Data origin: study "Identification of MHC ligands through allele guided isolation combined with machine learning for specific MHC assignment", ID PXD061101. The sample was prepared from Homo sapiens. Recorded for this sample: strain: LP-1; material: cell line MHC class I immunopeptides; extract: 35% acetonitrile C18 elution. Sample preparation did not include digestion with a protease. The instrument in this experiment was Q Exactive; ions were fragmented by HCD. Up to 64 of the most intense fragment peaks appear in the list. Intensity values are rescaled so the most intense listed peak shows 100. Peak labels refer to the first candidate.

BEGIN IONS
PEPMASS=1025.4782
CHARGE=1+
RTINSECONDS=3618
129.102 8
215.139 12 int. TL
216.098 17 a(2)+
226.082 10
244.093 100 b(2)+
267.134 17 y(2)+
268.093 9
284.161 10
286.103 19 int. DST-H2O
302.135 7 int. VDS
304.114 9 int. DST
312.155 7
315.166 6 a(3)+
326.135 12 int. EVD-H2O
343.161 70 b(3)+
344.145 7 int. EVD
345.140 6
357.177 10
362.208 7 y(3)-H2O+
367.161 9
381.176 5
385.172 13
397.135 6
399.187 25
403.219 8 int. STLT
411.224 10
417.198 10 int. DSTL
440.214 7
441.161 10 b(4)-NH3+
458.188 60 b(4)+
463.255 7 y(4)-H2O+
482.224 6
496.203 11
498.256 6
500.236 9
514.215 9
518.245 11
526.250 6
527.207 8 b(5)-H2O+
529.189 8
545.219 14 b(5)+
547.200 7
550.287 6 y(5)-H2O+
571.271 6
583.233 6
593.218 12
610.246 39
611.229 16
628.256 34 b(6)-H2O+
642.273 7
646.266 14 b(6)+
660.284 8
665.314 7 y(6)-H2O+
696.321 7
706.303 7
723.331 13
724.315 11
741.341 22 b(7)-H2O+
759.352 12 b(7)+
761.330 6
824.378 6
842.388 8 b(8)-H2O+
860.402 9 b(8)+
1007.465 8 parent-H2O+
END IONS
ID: NEVDSTLTF (0.99)
Modifications: none; Molecular formula: C44H68N10O18; Explained intensity: 60%; Cleavages seen: 7 of 8; Protein match: Succinate dehydrogenase [ubiquinone] iron-sulfur subunit, mitochondrial (SDHB, P21912); Location: 81-89; Residues the ladder does not order: N1-E2